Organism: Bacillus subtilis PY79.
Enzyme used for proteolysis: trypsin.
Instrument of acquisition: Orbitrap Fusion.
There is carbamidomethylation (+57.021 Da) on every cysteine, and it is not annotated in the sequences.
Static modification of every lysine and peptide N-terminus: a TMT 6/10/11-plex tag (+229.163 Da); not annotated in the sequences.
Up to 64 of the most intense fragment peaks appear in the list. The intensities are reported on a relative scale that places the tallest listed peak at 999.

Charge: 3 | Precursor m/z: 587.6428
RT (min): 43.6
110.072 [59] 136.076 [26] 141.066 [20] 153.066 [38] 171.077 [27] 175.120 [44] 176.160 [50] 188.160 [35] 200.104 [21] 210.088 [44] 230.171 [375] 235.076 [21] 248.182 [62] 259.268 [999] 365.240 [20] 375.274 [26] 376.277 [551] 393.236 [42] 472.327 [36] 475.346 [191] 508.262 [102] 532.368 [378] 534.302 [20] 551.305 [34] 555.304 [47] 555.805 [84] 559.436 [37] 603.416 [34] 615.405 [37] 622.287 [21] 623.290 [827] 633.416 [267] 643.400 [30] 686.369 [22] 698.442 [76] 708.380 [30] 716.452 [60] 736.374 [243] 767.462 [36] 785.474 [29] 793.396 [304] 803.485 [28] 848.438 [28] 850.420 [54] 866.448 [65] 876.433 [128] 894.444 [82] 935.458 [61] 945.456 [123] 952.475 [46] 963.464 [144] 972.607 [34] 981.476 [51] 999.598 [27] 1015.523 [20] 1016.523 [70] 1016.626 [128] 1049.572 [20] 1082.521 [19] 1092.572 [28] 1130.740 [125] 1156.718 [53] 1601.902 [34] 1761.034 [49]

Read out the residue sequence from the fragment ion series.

Converting the precursor at m/z 587.6428 (3+) to neutral mass gives 1759.907 Da.

y series, read from the C-terminus, beginning at water plus a proton (19.018):
y1 376.277: +357.259 = K(+229.16)
y2 475.346: +99.069 = V
y3 532.368: +57.022 = G
y4 633.416: +101.048 = T
From the end of the y ladder to the whole peptide (MH+): 1127.50 = a gap of unknown composition

b series, read from the N-terminus, starting from a proton (1.007):
b1 393.236: +392.229 = Y with the terminal +229.16
b2 508.262: +115.026 = D
b3 623.290: +115.028 = D
b4 736.374: +113.084 = L/I
b5 793.396: +57.022 = G
b6 894.444: +101.048 = T
b7 981.476: +87.032 = S

Between the cleavages of b 981.476 and y 633.416, by the precursor mass: 147.03 = M(+15.99)

Sequence matched: YDDIGTSM(+15.99)TGVK (theoretical mass 1759.907 Da). These steps cannot tell L from I.

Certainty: 0.99
Fragment ions: b3 = 623.290 | y1 = 376.277 | y3 = 532.368 | whole tag = 230.171 | b5 = 793.396 | y4 = 633.416 | b4 = 736.374 | y2 = 475.346 | b7-H2O = 963.464 | b6-H2O = 876.433 | b2 = 508.262 | b6 = 894.444 | a6 = 866.448 | y5-CH4SO = 716.452 | b7 = 981.476 | b1 = 393.236 | y4-H2O = 615.405 | a4 = 708.380 | y6-CH4SO = 803.485 | immonium Y = 136.076 | int(SM(+15.99)) = 235.076 | a1 = 365.240